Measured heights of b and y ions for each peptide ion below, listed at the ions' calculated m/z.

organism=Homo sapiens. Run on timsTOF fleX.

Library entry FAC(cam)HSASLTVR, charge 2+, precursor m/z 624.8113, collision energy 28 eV
379.143;491 "b3",488.319;559 "y4",516.202;432 "b4",575.351;390 "y5",603.234;652 "b5",
646.388;999 "y6",733.420;474 "y7",761.304;178 "b7",870.479;423 "y8",874.388;821 "b8"

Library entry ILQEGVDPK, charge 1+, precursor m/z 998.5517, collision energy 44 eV
355.234;717 "b3",484.277;474 "b4",515.282;999 "y5",640.366;535 "b6",644.325;343 "y6",
755.393;646 "b7",772.384;91 "y7"

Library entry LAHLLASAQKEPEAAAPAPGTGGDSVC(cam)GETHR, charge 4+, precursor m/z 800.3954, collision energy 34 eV
322.187;381 "b3",435.271;289 "b4",581.833;225 "b11^2",599.290;152 "y5",619.393;337 "b6",
715.310;999 "y14^2",759.320;285 "y6",799.355;514 "y16^2",801.436;100 "b16^2",834.873;289 "y17^2",
849.962;209 "b17^2",885.481;245 "b18^2",905.520;209 "b9",945.421;305 "y8",1018.958;269 "y21^2",
1083.479;185 "y22^2",1162.658;165 "b11"

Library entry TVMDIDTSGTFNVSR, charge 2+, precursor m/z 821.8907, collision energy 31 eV
262.151;625 "y2",332.164;532 "b3",361.219;999 "y3",447.191;654 "b4",560.275;934 "b5",
622.331;971 "y5",675.302;710 "b6",723.378;495 "y6",776.349;588 "b7",780.400;616 "y7",
863.382;495 "b8",867.432;859 "y8",920.403;523 "b9",968.480;896 "y9",1021.451;261 "b10",
1083.506;439 "y10",1196.591;476 "y11",1311.618;691 "y12",1381.630;168 "b13",1442.658;504 "y13",
1468.662;271 "b14"

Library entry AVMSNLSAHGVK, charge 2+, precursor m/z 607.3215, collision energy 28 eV
440.262;772 "y4",511.299;594 "y5",598.331;495 "y6",616.312;386 "b6",703.344;851 "b7",
711.415;574 "y7",774.381;247 "b8",825.458;999 "y8",912.490;742 "y9",1043.530;386 "y10"

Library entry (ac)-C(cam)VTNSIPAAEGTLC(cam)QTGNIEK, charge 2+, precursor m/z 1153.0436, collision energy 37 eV
885.413;500 "b8",956.451;999 "b9",1085.493;644 "b10",1349.637;370 "y12",1420.674;500 "y13"

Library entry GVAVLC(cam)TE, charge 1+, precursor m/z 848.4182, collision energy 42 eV
228.134;483 "b3",327.203;521 "b4",409.139;428 "y3",440.287;472 "b5",522.223;252 "y4",
600.317;999 "b6",621.291;340 "y5",692.328;220 "y6",701.365;483 "b7"

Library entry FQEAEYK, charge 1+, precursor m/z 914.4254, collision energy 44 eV
405.177;655 "b3",439.219;866 "y3",476.214;611 "b4",510.256;999 "y4",605.257;511 "b5",
639.298;278 "y5",767.357;677 "y6",768.320;699 "b6"

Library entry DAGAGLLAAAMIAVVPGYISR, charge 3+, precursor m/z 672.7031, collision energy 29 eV
315.130;609 "b4",346.690;828 "y6^2",372.151;233 "b5",375.235;329 "y3",396.224;595 "y7^2",
485.235;595 "b6",538.298;356 "y4",595.320;431 "y5",598.320;62 "b7",669.357;301 "b8",
674.376;253 "y13^2",692.373;999 "y6",740.394;274 "b9",791.441;294 "y7",811.431;130 "b10",
890.509;370 "y8",942.471;397 "b11",961.547;513 "y9",1055.555;274 "b12",1074.631;212 "y10",
1126.593;370 "b13",1205.671;205 "y11",1225.661;240 "b14"

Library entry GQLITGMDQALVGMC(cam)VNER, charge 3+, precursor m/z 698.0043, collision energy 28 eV
299.171;934 "b3",304.162;746 "y2",412.255;652 "b4",418.204;391 "y3",482.721;666 "y8^2",
513.303;470 "b5",517.273;405 "y4",677.304;731 "y5",696.324;673 "y12^2",790.355;659 "y14^2",
808.344;297 "y6",816.392;420 "b8",840.879;999 "y15^2",865.365;398 "y7",897.421;470 "y16^2",
944.451;297 "b9",953.963;760 "y17^2",964.434;854 "y8",1015.488;210 "b10",1077.518;420 "y9",
1128.572;188 "b11",1148.555;94 "y10",1227.640;550 "b12"

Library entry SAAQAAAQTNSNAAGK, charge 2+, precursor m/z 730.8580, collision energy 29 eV
346.208;506 "y4",358.172;236 "b4",429.209;485 "b5",460.251;266 "y5",500.246;999 "b6",
547.283;346 "y6",571.283;687 "b7",661.326;603 "y7",699.342;396 "b8",762.374;379 "y8",
800.390;232 "b9",890.433;202 "y9",914.433;320 "b10",961.470;228 "y10",1001.465;299 "b11",
1032.507;274 "y11",1103.544;287 "y12",1115.508;312 "b12",1186.545;249 "b13",1257.582;185 "b14",
1314.603;76 "b15"

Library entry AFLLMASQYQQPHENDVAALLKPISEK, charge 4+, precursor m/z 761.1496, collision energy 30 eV
219.113;766 "b2",332.197;291 "b3",445.281;907 "b4",573.324;425 "y5",576.321;566 "b5",
647.359;907 "b6",701.419;250 "y6",734.391;533 "b7",763.925;541 "y14^2",814.503;491 "y7",
880.981;999 "y16^2",998.624;283 "y9",1022.483;150 "b18^2",1025.512;333 "b9",1069.662;366 "y10",
1154.600;83 "y20^2"

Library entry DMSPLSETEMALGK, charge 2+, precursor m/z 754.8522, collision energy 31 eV
247.075;556 "b2",334.107;339 "b3",388.255;735 "y4",431.159;565 "b4",519.296;519 "y5",
544.244;481 "b5",631.276;641 "b6",648.339;716 "y6",749.386;490 "y7",760.318;679 "b7",
861.366;254 "b8",878.429;999 "y8",965.461;481 "y9",990.408;283 "b9",1078.545;386 "y10",
1121.449;94 "b10",1175.598;594 "y11",1192.486;405 "b11",1262.630;490 "y12"

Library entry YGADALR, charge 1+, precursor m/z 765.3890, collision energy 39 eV
359.240;666 "y3",407.156;596 "b4",478.193;464 "b5",591.277;999 "b6",602.326;676 "y6"